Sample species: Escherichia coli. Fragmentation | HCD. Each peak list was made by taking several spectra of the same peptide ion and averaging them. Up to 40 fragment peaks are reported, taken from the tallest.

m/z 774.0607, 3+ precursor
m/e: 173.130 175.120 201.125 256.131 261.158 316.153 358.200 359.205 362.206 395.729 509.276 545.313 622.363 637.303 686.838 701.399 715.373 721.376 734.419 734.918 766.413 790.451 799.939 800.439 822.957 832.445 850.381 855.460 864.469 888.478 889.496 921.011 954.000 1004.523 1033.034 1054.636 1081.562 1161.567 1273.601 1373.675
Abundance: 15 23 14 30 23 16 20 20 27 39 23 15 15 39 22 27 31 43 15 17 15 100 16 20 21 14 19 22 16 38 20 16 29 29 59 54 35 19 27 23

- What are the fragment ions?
  261.158 (y2), 362.206 (y3), 509.276 (y4), 622.363 (y5), 790.451 (y7), 395.729 (y7^2+), 766.413 (y13^2+), 822.957 (y14^2+), 888.478 (y15^2+), 954.000 (y16^2+), 1004.523 (y17^2+), 1033.034 (y18^2+), 1081.562 (y19^2+), 721.376 (y19^3+), 256.131 (b3)

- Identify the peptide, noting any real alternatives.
  SAPGTMMILRDEEVPALFTNK
Est. probability: 99%
Runners-up: none close